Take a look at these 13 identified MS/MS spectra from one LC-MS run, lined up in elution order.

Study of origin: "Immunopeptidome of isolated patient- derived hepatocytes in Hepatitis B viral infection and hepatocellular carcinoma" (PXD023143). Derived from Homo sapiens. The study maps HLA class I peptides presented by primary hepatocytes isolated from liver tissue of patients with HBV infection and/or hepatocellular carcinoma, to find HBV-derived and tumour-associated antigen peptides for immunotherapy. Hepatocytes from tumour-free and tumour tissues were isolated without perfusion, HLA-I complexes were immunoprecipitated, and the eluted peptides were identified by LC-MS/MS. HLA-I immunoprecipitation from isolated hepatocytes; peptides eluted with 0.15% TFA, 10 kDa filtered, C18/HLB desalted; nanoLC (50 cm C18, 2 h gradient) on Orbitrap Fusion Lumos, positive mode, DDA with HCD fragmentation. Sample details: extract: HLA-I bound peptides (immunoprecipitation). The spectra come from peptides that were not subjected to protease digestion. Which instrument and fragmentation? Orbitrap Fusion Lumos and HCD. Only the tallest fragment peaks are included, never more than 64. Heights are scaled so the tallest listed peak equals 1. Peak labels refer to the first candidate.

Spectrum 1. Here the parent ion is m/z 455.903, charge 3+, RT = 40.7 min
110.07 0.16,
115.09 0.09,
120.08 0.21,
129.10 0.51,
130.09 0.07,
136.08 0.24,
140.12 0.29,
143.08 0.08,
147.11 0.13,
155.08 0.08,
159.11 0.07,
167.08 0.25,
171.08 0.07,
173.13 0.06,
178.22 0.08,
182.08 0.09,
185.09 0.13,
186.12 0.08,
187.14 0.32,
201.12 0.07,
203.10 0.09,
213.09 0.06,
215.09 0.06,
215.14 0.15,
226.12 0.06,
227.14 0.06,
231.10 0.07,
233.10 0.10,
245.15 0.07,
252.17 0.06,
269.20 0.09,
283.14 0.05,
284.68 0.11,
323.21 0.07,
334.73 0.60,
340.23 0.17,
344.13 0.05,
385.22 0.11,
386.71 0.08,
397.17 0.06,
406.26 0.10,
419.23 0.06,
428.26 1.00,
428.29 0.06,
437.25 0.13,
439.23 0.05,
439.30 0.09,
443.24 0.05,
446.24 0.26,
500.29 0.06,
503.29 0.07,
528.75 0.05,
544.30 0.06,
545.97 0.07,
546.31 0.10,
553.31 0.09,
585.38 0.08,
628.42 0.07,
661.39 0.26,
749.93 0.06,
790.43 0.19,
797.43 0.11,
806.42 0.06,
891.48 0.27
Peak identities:
ion	m/z
y1-18	129.10
y8	891.48
y8^2+	446.24
y6	661.39
y7	790.43
y1	147.11
a2	233.10
y10^2+	553.31
y7-18^2+	386.71
y1-17	130.09
y10-18^2+	544.30
b3-18	344.13
Peptide: EMTLTEGSKLEK - probable, 90%
Calculated monoisotopic mass: 1364.6857 Da
Share of listed intensity explained: 24%
Backbone bonds with an ion: 5 of 11
Residues the ladder does not order: E1-M2, T3-L4, G7-E11

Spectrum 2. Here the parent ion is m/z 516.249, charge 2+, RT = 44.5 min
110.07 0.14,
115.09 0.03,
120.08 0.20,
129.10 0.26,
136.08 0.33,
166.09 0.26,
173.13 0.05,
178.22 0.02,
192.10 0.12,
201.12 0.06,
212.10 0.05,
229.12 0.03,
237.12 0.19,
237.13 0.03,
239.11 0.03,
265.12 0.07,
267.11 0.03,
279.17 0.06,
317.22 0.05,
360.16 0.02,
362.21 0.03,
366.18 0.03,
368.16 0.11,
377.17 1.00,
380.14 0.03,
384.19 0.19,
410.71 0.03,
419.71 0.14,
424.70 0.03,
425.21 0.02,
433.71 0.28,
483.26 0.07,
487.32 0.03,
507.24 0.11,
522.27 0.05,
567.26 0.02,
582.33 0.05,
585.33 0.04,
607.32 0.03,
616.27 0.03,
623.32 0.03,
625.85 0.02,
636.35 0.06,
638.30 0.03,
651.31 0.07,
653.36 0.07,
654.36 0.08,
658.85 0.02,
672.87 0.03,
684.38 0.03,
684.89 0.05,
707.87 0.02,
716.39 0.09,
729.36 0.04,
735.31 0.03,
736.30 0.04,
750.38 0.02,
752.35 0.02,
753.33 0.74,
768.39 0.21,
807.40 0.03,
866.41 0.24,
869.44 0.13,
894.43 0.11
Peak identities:
ion	m/z
b7^2+	377.17
b7	753.33
b8^2+	433.71
y1	166.09
b8	866.41
Imm-F	120.08
Imm-H	110.07
p-18^2+	507.24
y8	894.43
b7-18^2+	368.16
DL-28 internal	201.12
y2	279.17
b7-17	736.30
b6	638.30
b7-18	735.31
b8-18^2+	424.70
DL internal	229.12
y7	807.40
b5	567.26
Peptide: HSRGEADLF - secure, 99%
Calculated monoisotopic mass: 1030.4832 Da
Share of listed intensity explained: 53%
Backbone bonds with an ion: 6 of 8
Residues the ladder does not order: R3-E5
Likely also present: YTDAVVHEV (2+), giving b2 265.12, b3 380.14, y3 384.19, y4 483.26, y5 582.33, y6 653.36, y7 768.39, y8 869.44

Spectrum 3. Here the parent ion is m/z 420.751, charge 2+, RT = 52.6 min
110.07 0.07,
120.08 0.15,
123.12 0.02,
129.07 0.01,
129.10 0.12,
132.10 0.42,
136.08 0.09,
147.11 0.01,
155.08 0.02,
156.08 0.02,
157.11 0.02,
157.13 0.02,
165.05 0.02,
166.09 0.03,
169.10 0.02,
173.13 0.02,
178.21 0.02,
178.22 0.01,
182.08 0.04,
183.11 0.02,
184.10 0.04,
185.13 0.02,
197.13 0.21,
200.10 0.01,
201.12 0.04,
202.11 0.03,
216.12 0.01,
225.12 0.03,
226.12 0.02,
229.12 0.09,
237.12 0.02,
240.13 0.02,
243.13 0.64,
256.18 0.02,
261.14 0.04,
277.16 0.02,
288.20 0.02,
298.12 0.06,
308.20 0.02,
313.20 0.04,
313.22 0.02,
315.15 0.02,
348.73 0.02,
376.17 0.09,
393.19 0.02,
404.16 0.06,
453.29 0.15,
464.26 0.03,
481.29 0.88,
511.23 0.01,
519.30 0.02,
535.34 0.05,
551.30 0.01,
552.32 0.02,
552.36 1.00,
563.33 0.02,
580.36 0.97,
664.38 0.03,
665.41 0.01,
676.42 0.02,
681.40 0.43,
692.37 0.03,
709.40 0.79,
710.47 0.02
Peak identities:
ion	m/z
a6	552.36
b6	580.36
b5	481.29
b7	709.40
y2-18	243.13
a7	681.40
y1	132.10
a5	453.29
VE internal	229.12
VE-28 internal	201.12
b3	313.20
y2	261.14
b7-17	692.37
b5-17	464.26
b6-17	563.33
b2	256.18
GP internal	155.08
GPA internal	226.12
PA internal	169.10
Peptide: RVGPAVEL - secure, 98%
Calculated monoisotopic mass: 839.4865 Da
Share of listed intensity explained: 78%
Backbone bonds with an ion: 5 of 7
Residues the ladder does not order: R1-V2, P4-A5

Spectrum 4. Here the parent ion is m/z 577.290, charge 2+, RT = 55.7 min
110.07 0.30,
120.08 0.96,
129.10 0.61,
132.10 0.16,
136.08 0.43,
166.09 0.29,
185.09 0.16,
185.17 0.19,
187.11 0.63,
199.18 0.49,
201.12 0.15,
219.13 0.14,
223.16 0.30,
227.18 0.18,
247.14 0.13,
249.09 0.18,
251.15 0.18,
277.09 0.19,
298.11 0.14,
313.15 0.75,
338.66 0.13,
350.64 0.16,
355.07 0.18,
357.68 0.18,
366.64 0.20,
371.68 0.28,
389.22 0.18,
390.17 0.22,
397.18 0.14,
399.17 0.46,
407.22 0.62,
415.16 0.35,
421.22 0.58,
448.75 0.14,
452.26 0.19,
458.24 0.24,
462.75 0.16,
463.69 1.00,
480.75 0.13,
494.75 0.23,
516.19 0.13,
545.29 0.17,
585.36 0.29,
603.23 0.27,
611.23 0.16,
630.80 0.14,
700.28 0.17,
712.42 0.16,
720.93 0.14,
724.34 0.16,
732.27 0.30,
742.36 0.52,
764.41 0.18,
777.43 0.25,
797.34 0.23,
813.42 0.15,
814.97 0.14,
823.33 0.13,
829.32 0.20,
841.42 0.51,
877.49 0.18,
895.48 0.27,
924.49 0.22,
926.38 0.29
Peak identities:
ion	m/z
Imm-F	120.08
y2	313.15
b7^2+	421.22
b6	742.36
b7	841.42
Imm-H	110.07
y1	166.09
b6^2+	371.68
b7-64	777.43
b8^2+	494.75
b3	390.17
b8-64	924.49
KSHV internal	452.26
b2	277.09
y7	877.49
a2	249.09
y6	764.41
p-64^2+	545.29
b6-18	724.34
Peptide: M[Oxidation]EIKSHVFF - secure, 98%
Calculated monoisotopic mass: 1152.5638 Da
Share of listed intensity explained: 36%
Backbone bonds with an ion: 5 of 8
Residues the ladder does not order: M1-E2, K4-H6

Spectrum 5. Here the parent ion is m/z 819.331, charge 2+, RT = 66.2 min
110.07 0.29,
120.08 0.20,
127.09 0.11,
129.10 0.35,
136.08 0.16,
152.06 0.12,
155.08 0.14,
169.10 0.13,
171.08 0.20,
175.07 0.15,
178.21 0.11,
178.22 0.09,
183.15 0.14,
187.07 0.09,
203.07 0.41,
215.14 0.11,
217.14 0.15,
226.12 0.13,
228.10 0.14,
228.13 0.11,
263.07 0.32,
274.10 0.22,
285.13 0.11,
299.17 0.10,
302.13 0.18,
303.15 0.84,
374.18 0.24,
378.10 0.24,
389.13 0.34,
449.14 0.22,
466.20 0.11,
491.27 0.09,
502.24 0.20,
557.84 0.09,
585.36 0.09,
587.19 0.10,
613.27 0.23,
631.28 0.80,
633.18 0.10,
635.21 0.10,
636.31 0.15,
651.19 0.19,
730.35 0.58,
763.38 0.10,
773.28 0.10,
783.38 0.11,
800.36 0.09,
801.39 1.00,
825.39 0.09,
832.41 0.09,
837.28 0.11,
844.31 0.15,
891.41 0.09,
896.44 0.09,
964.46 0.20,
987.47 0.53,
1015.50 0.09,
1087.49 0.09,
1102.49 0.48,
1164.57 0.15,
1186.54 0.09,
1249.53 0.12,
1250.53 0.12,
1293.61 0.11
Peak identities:
ion	m/z
y7	801.39
y2	303.15
y5	631.28
y6	730.35
y8	987.47
y9	1102.49
b2	203.07
b4	389.13
DM[Oxidation] internal	263.07
Imm-H	110.07
DM[Oxidation]D internal	378.10
y3	374.18
y5-18	613.27
DADM[Oxidation] internal	449.14
b3	274.10
y4	502.24
Imm-F	120.08
b6	651.19
a2	175.07
b8-64	844.31
y10 13C	1250.53
y10	1249.53
y7-18	783.38
EQAH internal	466.20
b7	837.28
y2-18	285.13
b6-64	587.19
b7-64	773.28
b6-18	633.18
DA internal	187.07
Peptide: SDADM[Oxidation]DWAVEQAHF - secure, 99%
Calculated monoisotopic mass: 1636.6464 Da
Share of listed intensity explained: 67%
Backbone bonds with an ion: 11 of 13
Residues the ladder does not order: S1-D2, H13-F14

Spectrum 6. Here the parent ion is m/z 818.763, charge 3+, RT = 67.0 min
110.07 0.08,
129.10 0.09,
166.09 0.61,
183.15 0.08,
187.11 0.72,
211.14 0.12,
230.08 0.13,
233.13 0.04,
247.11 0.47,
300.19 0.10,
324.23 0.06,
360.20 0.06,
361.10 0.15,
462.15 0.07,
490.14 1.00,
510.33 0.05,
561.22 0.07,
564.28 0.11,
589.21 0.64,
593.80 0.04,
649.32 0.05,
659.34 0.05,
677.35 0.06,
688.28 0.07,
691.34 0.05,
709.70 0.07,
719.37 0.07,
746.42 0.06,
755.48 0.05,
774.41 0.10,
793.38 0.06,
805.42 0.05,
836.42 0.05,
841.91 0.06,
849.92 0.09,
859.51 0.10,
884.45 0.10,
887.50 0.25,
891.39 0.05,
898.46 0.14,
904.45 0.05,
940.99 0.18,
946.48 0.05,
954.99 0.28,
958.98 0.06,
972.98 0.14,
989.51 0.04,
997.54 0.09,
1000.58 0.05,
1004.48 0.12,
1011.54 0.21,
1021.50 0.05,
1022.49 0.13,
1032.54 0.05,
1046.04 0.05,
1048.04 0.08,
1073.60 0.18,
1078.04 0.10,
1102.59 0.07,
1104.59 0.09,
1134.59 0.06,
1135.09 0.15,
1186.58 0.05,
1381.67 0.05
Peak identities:
ion	m/z
y2	187.11
b2	247.11
y10	1073.60
b20^2+ 13C	1135.09
b17^2+	972.98
PTLDH internal	564.28
b19^2+	1078.04
y3	300.19
y20^2+	1104.59
y19^2+	1048.04
Imm-H	110.07
b3	360.20
PII internal	324.23
b20^2+	1134.59
b12	1381.67
b12^2+	691.34
b16^2+	904.45
b18^2+	1021.50
y5	510.33
Peptide: VM[Oxidation]IGENVDEKHLPTLDHPIIPA - probable, 90%
Calculated monoisotopic mass: 2453.2624 Da
Share of listed intensity explained: 30%
Backbone bonds with an ion: 8 of 21
Residues the ladder does not order: V1-M2, G4-L12, P13-D16, P21-A22

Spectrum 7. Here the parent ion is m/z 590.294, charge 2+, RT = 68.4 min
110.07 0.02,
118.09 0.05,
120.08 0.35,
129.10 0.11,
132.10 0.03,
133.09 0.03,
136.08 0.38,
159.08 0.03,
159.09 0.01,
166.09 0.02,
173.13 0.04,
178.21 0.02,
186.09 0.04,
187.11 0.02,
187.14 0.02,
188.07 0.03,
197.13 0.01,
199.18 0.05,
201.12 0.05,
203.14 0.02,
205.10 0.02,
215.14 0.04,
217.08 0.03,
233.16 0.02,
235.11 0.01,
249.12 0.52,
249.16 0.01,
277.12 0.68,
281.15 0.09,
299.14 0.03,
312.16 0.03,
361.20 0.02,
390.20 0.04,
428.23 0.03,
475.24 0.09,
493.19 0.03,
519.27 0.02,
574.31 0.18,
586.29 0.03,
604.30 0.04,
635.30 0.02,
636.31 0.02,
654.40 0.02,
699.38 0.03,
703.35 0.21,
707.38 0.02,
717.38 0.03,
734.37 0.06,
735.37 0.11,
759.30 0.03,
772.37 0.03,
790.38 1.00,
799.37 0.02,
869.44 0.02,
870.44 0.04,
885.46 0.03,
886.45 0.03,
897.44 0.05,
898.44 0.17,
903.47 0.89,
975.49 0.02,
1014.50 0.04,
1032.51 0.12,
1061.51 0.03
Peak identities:
ion	m/z
y6	790.38
y7	903.47
b2	277.12
a2	249.12
Imm-F	120.08
y5	703.35
y4	574.31
y8	1032.51
y3	475.24
IS internal	201.12
IS-28 internal	173.13
y8-18	1014.50
b3	390.20
y6-18	772.37
y7-18	885.46
y7-17	886.45
SE internal	217.08
b8	975.49
y1	205.10
y2	361.20
Imm-W	159.09
Peptide: FEISEVNRW - secure, 99%
Calculated monoisotopic mass: 1178.5720 Da
Share of listed intensity explained: 70%
Backbone bonds with an ion: 8 of 8
Residues the ladder does not order: none

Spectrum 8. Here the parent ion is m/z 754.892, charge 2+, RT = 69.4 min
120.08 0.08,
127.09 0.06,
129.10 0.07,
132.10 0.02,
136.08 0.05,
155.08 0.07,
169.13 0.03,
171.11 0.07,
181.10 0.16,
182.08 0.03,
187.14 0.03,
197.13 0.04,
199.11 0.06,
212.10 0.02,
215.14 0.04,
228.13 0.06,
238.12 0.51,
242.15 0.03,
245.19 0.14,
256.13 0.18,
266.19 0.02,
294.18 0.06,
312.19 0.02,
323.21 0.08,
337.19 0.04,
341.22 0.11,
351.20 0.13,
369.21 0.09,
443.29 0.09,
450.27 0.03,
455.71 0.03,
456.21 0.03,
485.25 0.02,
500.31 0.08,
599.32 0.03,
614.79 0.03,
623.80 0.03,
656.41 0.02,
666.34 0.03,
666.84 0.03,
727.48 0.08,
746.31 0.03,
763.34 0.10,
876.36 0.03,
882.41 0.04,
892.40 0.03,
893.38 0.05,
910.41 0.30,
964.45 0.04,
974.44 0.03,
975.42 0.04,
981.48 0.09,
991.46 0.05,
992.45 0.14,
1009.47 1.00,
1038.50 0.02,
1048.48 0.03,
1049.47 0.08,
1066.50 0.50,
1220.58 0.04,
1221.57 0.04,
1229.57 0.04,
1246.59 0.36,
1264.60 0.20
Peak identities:
ion	m/z
b9	1009.47
GPT-18 internal	238.12
b10	1066.50
b12-18	1246.59
b8	910.41
b12	1264.60
GPT internal	256.13
PT-18 internal	181.10
y2	245.19
b9-17	992.45
b7	763.34
GPTI internal	369.21
a9	981.48
y4	443.29
Imm-F	120.08
y5	500.31
b10-17	1049.47
GP internal	155.08
PT-28 internal	171.11
GP-28 internal	127.09
PT internal	199.11
PTI-18 internal	294.18
b9-18	991.46
b8-17	893.38
Imm-Y	136.08
a8	882.41
TI internal	215.14
TI-18 internal	197.13
b8-18	892.40
b10-18	1048.48
TI-28 internal	187.14
b7-17	746.31
b8^2+ 13C	456.21
b8^2+	455.71
b12-18^2+	623.80
a10	1038.50
PTI internal	312.19
y1	132.10
Peptide: KGYENGNFVGPTII - probable, 90%
Calculated monoisotopic mass: 1507.7671 Da
Share of listed intensity explained: 81%
Backbone bonds with an ion: 6 of 13
Residues the ladder does not order: K1-N7, P11-T12

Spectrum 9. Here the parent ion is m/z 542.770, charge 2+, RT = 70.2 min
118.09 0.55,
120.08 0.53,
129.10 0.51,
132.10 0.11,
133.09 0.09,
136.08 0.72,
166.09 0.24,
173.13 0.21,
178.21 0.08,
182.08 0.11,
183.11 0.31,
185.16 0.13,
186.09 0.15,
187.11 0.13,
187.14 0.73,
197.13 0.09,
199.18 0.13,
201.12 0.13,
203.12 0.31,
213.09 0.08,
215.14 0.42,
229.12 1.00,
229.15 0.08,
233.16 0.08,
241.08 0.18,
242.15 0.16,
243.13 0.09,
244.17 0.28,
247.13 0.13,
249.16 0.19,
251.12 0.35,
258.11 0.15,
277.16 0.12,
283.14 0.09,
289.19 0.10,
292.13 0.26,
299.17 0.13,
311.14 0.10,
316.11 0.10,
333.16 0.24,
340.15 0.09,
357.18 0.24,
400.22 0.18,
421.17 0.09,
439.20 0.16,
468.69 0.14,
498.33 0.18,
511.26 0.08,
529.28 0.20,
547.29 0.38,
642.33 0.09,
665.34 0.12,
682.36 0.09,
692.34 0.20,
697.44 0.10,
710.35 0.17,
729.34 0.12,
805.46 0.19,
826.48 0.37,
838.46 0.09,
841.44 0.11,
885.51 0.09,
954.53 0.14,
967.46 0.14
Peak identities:
ion	m/z
y2-18	229.12
a2	187.14
Imm-Y	136.08
y1	118.09
Imm-F	120.08
b2	215.14
b5	547.29
a3	244.17
YQ internal	292.13
GQF internal	333.16
y3-18	357.18
b6-18	692.34
b5-18	529.28
b4	400.22
b6	710.35
QFY internal	439.20
QE internal	258.11
GQ internal	186.09
b8	967.46
y2	247.13
LGQ internal	299.17
FY internal	311.14
b2-18	197.13
YQE internal	421.17
FY-28 internal	283.14
a6	682.36
Peptide: TLGQFYQEV - secure, 99%
Calculated monoisotopic mass: 1083.5237 Da
Share of listed intensity explained: 56%
Backbone bonds with an ion: 6 of 8
Residues the ladder does not order: T1-L2, G3-Q4

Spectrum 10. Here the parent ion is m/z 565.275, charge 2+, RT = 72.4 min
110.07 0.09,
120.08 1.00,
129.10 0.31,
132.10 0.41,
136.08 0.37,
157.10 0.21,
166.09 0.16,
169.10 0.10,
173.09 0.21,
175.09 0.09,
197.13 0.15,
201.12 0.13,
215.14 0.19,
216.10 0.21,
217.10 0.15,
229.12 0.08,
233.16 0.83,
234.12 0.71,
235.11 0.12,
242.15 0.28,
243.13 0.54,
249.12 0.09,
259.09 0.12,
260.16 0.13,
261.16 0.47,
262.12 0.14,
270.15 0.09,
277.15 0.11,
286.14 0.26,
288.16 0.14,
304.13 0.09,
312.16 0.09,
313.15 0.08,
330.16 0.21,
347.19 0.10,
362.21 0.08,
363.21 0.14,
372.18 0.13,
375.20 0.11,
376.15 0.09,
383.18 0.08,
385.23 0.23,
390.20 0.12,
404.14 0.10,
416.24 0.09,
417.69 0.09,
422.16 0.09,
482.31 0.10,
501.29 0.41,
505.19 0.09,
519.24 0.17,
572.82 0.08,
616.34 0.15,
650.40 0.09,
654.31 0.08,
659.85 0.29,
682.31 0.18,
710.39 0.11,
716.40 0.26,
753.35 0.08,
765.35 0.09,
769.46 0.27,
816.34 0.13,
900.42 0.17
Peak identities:
ion	m/z
Imm-F	120.08
a2	233.16
y2-17	243.13
b2	261.16
y1	132.10
Imm-Y	136.08
y2-18	242.15
y3-17	330.16
b5	682.31
b4	519.24
LEE internal	372.18
y2	260.16
b3	390.20
y3	347.19
EEY-18 internal	404.14
EEY internal	422.16
b6-18	765.35
a5	654.31
a3	362.21
Peptide: FLEEYTSQL - secure, 99%
Calculated monoisotopic mass: 1128.5339 Da
Share of listed intensity explained: 43%
Backbone bonds with an ion: 7 of 8
Residues the ladder does not order: F1-L2

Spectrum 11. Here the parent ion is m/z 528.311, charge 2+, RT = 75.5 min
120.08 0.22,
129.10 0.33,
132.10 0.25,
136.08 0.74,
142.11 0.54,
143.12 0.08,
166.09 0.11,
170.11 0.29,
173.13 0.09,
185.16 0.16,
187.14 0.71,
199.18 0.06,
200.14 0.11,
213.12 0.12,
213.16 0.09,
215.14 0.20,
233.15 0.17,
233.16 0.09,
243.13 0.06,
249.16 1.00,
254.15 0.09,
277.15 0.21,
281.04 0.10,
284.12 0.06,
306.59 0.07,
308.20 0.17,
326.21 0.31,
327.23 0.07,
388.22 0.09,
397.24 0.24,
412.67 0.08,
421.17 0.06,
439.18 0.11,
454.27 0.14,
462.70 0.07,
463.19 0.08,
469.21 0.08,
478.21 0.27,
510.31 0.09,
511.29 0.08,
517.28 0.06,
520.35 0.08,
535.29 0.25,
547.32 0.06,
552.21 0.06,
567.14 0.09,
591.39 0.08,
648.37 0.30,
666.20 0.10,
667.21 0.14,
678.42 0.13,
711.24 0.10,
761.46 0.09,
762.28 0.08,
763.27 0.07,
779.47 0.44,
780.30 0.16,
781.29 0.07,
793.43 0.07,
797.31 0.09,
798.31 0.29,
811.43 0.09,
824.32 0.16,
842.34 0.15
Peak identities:
ion	m/z
a2	249.16
Imm-Y	136.08
y7	779.47
y1	132.10
Imm-F	120.08
b2	277.15
y6	678.42
TSAK internal	388.22
y7-18	761.46
b7	811.43
y5	591.39
y4	520.35
b7-18	793.43
Peptide: YLTSAKFLL - secure, 99%
Calculated monoisotopic mass: 1054.6063 Da
Share of listed intensity explained: 31%
Backbone bonds with an ion: 6 of 8
Residues the ladder does not order: Y1-L2, K6-F7

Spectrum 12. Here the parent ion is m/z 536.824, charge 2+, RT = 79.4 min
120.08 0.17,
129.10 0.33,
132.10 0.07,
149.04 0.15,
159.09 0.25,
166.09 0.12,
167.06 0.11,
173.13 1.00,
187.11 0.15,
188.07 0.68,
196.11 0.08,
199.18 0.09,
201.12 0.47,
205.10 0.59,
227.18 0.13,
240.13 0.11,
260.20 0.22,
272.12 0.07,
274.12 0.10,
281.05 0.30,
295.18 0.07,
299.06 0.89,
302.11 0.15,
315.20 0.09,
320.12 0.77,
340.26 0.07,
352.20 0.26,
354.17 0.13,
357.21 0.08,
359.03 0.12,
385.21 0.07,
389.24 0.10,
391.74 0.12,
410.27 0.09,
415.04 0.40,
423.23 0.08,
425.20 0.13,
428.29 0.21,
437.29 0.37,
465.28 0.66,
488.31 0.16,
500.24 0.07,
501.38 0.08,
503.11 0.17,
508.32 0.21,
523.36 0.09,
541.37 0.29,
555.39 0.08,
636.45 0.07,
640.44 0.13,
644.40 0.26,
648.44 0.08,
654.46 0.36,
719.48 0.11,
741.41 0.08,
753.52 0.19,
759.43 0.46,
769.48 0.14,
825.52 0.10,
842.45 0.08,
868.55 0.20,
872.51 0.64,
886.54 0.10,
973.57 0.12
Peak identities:
ion	m/z
y2	320.12
y1	205.10
b6	654.46
b5	541.37
Imm-W	159.09
b4	428.29
b8	868.55
b7	753.52
b2	187.11
y2-18	302.11
y8	973.57
y7	886.54
b4-18	410.27
b3	315.20
b5-18	523.36
b6-18	636.45
ILI internal	340.26
Peptide: VSKILIVDW - secure, 99%
Calculated monoisotopic mass: 1071.6328 Da
Share of listed intensity explained: 26%
Backbone bonds with an ion: 8 of 8
Residues the ladder does not order: none

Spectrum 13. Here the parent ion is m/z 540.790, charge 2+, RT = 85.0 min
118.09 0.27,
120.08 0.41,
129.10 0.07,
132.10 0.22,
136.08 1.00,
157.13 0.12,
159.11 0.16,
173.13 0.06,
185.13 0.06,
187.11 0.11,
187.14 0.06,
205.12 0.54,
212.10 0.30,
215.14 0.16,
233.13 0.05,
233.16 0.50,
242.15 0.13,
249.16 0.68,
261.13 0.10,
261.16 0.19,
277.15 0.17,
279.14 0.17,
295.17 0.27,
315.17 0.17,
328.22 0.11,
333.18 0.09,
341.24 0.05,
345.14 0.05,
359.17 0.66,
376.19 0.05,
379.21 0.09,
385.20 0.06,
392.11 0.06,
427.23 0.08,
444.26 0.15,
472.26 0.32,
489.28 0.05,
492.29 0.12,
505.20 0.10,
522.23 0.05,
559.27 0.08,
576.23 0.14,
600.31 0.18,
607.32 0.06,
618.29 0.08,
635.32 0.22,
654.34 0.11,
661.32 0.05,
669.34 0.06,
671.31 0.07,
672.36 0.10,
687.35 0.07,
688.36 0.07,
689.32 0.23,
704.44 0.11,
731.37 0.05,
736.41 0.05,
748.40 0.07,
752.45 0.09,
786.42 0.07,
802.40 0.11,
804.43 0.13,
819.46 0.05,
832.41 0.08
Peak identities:
ion	m/z
Imm-Y	136.08
a2	249.16
PNF internal	359.17
y2	205.12
Imm-F	120.08
LPNF internal	472.26
y1	118.09
b5	635.32
PNFIQ internal	600.31
y3-18	315.17
b2	277.15
y7	804.43
y2-18	187.11
y3	333.18
b6	748.40
PNFIQS internal	687.35
y7-18	786.42
a5	607.32
b6-17	731.37
Peptide: YLPNFIQSV - secure, 99%
Calculated monoisotopic mass: 1079.5651 Da
Share of listed intensity explained: 51%
Backbone bonds with an ion: 5 of 8
Residues the ladder does not order: Y1-L2, P3-F5